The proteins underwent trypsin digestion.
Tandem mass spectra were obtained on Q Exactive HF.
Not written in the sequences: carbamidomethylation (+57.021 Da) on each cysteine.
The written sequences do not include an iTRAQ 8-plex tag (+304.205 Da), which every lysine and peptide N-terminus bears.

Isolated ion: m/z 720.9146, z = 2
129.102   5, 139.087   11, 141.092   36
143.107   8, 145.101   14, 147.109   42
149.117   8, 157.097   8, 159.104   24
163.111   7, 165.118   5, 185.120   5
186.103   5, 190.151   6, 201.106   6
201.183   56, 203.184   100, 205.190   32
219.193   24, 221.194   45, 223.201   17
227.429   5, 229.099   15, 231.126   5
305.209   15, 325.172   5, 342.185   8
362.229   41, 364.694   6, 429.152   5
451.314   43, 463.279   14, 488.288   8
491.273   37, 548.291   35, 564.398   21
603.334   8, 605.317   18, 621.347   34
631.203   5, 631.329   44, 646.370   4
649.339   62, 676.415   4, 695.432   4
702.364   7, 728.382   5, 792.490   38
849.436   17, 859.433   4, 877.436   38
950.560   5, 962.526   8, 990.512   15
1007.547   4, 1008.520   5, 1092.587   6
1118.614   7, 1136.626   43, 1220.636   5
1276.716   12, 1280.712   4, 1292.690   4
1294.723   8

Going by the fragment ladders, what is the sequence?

Taking the precursor at m/z 720.9146 with its charge of 2+, we get a neutral mass of 1439.815 Da.

We read the y series from the C-terminus, starting from water plus a proton (19.018):
y1 451.314: +432.296 = K(+304.21)
y2 564.398: +113.084 = L/I
y3 695.432: +131.034 = M
y4 792.490: +97.058 = P
y6 950.560: +158.070 = a gap that could be A + S, or G + T
Gap from the last y ion to MH+: 490.26 = a gap that could be A + D, or E + G, after taking off the terminal +304.21

b ladder as read from the N-terminus, with a proton (1.007) as the base:
b1 362.229: +361.222 = G with the terminal +304.21
b2 491.273: +129.044 = E
b3 548.291: +57.018 = G
b4 649.339: +101.048 = T
b6 877.436: +228.097 = a gap that could be D + L/I, or E + V, or M + P, or N + N
b7 990.512: +113.076 = L/I
Step from the final b ion to the whole peptide (MH+ - H2O): 432.30 = K(+304.21)

Answer: the peptide is GEGTPMLK, with calculated mass 1439.827 Da. The steps do not tell L from I, so the letters chosen there are not shown by the ladders.

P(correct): 99%
Identified fragments: 305.209 -> intact tag, 362.229 -> b1, 451.314 -> y1, 463.279 -> a2, 491.273 -> b2, 548.291 -> b3, 564.398 -> y2, 621.347 -> a4, 631.329 -> b4-18, 649.339 -> b4, 695.432 -> y3, 728.382 -> b5-18, 792.490 -> y4, 849.436 -> a6, 859.433 -> b6-18, 877.436 -> b6, 950.560 -> y6, 962.526 -> a7, 990.512 -> b7